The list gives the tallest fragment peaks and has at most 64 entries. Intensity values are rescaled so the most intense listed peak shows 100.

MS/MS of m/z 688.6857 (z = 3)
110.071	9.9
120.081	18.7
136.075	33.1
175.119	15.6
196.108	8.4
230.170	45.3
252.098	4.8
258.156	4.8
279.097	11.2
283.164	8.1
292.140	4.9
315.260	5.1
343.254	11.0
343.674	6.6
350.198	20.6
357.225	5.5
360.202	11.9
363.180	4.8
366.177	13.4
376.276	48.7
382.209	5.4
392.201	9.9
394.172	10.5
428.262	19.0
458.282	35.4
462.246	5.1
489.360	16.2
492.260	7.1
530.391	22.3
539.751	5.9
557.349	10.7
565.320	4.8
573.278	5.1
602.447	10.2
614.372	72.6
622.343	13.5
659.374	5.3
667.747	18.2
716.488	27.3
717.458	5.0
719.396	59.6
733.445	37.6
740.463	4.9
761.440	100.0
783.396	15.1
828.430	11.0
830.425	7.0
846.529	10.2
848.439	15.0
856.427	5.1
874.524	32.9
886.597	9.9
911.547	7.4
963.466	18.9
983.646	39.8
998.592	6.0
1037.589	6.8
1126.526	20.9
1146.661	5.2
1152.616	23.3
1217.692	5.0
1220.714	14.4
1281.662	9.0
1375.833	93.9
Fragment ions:
* 761.440 = b5+
* 614.372 = b4+
* 719.396 = y7-CH4SO+
* 230.170 = intact tag
* 733.445 = a5+
* 458.282 = b2+
* 136.075 = Y immonium
* 874.524 = b6+
* 1152.616 = b8+
* 1126.526 = y10-CH4SO+
* 428.262 = y4-CH4SO+
* 963.466 = y9-CH4SO+
* 120.081 = F immonium
* 175.119 = y1+
* 783.396 = y7+
* 848.439 = y8-CH4SO+
* 622.343 = y6-CH4SO+
* 360.202 = y7-CH4SO++
* 343.254 = b1+
* 557.349 = b3+
* 846.529 = a6+
* 392.201 = y7++
* 110.071 = H immonium
* 1281.662 = b9+
* 492.260 = y4+
* 1037.589 = b7+
* 343.674 = y6++
* 357.225 = y3-CH4SO+
* 315.260 = a1+
* 462.246 = int PGHAV
* 292.140 = int PGH
* 565.320 = y5-CH4SO+
* 258.156 = y2-CH4SO+
* 363.180 = int PGHA
Possible identities:
1. [TMT6plex]-IDVGFIYDEPGHAVM[Oxidation]R (firm)
Mods: a TMT 6/10/11-plex tag on the N-terminus and oxidation on M15; Molecular formula: C90[13C]4H143N22[15N]O27S; Intensity explained: 61%; Cleavages seen: 12 of 15; Protein match: Myoferlin (MYOF, A0A8C0N0J5); Residues: 282-297; Protein's organism: Canis lupus

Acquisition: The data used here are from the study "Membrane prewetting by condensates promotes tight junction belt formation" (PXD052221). organism=Canis lupus familiaris. Experimental condition: strain: MDCK-II. The peptides come from proteins digested with trypsin. Instrument = Orbitrap Fusion Lumos.